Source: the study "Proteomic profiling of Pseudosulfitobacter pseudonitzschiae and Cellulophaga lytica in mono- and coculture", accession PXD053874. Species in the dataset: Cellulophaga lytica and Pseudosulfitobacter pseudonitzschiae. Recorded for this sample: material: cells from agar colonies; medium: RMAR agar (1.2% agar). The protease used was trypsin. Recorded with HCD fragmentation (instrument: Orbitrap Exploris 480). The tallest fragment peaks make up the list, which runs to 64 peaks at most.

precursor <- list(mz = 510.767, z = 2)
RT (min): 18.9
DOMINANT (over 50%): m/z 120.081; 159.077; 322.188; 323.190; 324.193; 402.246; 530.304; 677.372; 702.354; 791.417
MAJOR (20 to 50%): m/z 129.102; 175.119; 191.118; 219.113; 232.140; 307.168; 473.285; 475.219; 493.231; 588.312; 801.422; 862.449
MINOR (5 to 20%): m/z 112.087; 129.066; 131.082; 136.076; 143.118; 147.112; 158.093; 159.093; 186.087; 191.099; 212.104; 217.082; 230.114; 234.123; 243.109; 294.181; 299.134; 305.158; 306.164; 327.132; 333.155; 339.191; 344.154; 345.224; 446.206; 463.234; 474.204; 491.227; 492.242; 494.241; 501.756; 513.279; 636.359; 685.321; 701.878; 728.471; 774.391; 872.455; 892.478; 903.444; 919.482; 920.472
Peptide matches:
  TGANFQGIGR	near certain, 99%
Modifications: none; Chemical formula: C43H69N15O14; Share of listed intensity explained: 46%; Bonds covered: 9 of 9; From protein: TonB-dependent receptor plug (Celly_0667, F0RBA0); Location: 243-252; Taxon: Cellulophaga lytica; Measured neutral mass: 1019.519 Da
Annotated peaks:
m/z 112.087: immonium R-NH3
m/z 120.081: immonium F
m/z 129.066: int(GA)
m/z 131.082: a2
m/z 158.093: y1-NH3
m/z 159.077: b2
m/z 175.119: y1
m/z 186.087: int(AN)
m/z 212.104: b3-H2O
m/z 230.114: b3
m/z 232.140: y2
m/z 243.109: int(GAN)
m/z 327.132: b4-NH3
m/z 333.155: int(ANF)
m/z 339.191: y6++
m/z 344.154: b4
m/z 345.224: y3
m/z 402.246: y4
m/z 474.204: b5-NH3
m/z 491.227: b5
m/z 501.756: p-H2O++
m/z 513.279: y5-NH3
m/z 530.304: y5
m/z 677.372: y6
m/z 774.391: y7-NH3
m/z 791.417: y7
m/z 862.449: y8
m/z 919.482: y9